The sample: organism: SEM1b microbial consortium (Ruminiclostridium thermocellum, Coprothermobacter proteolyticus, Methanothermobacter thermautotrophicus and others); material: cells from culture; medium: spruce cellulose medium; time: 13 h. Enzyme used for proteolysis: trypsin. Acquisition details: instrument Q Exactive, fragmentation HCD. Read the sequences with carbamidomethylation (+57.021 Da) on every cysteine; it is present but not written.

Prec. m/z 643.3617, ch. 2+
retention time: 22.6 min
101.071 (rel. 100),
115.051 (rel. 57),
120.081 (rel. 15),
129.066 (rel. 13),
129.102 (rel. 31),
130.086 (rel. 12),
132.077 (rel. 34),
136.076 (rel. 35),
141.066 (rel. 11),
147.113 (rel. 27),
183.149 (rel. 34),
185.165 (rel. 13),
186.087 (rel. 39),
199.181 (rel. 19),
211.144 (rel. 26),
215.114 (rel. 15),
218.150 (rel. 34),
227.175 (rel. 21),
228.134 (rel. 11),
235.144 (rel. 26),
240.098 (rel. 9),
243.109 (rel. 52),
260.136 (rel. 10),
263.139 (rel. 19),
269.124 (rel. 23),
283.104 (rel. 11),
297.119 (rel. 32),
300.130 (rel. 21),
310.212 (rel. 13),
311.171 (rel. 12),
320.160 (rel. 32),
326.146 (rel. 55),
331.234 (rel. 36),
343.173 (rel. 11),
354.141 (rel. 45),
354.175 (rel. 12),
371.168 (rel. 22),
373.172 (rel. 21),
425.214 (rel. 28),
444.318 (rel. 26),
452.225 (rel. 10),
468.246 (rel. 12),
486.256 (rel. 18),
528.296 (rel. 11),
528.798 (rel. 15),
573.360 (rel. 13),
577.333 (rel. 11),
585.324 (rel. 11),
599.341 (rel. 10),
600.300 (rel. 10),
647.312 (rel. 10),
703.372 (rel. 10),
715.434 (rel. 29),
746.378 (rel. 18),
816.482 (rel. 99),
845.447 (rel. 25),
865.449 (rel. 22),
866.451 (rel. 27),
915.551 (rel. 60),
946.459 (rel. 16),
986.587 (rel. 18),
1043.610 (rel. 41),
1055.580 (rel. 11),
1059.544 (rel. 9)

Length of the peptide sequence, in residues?
14 residues in total.

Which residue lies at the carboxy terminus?
Lysine (K)

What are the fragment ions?
101.07: Imm-Q
816.48: y_8
915.55: y_9
115.05: b_2
243.11: b_3
354.14: b_5-NH3
1043.61: y_11
186.09: int GQ
331.23: y_3
218.15: y_2
129.10: y_1-H2O
715.43: y_7
147.11: y_1
444.32: y_4
371.17: b_5
373.17: int TAAE
300.13: b_4
227.18: int IL
199.18: int IL-CO
986.59: y_10
215.11: a_3
573.36: y_5
129.07: int GA
130.09: y_1-NH3
577.33: y_12-H2O 2+
228.13: int GAV
283.10: b_4-NH3
343.17: a_5
452.23: b_6-H2O

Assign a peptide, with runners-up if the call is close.
GGQGAVTAAEILAK (prob. 0.99)

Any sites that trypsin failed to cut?
Zero missed sites.